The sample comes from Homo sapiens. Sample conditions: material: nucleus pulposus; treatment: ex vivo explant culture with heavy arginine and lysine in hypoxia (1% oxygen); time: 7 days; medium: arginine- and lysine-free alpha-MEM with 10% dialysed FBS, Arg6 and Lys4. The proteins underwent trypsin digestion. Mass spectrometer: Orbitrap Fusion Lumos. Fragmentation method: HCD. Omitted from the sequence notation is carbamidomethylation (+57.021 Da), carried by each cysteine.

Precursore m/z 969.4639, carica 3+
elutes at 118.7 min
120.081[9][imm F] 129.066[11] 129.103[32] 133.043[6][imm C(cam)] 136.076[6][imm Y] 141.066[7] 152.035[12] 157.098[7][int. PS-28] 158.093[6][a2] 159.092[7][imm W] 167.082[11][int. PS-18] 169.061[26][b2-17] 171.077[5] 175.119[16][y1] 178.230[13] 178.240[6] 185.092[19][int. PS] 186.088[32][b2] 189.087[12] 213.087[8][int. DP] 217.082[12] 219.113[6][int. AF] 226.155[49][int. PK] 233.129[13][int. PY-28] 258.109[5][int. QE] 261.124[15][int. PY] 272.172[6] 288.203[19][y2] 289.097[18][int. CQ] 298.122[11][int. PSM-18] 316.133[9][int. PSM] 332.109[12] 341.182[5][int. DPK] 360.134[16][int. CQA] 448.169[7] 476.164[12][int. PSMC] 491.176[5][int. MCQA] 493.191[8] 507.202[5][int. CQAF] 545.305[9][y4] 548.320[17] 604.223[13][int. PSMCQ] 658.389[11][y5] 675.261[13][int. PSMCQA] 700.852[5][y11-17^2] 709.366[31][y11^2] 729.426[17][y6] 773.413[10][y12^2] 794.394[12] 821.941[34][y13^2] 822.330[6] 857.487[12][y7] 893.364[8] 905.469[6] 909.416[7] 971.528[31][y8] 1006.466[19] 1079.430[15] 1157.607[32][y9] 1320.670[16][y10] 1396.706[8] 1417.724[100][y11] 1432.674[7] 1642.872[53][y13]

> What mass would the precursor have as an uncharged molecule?
2905.370 Da, i.e. (m/z − 1.00728) × 3.

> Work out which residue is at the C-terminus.
Arginine (R)

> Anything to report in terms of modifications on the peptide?
No, there is none to report.

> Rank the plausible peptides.
- GQPSMCQAFAADPKPYWNQALQELR, probability 99%

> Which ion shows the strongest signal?
The peak at m/z 1417.724 comes from y11, that is, the last 11 residues (PYWNQALQELR), charge 1+.

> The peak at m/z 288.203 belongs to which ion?
You are looking at y2 at m/z 288.203, which corresponds to the last 2 residues (LR), charge 1+.

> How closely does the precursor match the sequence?
Theory gives m/z 969.4619; the error is then +2.0 ppm.

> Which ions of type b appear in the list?
b2.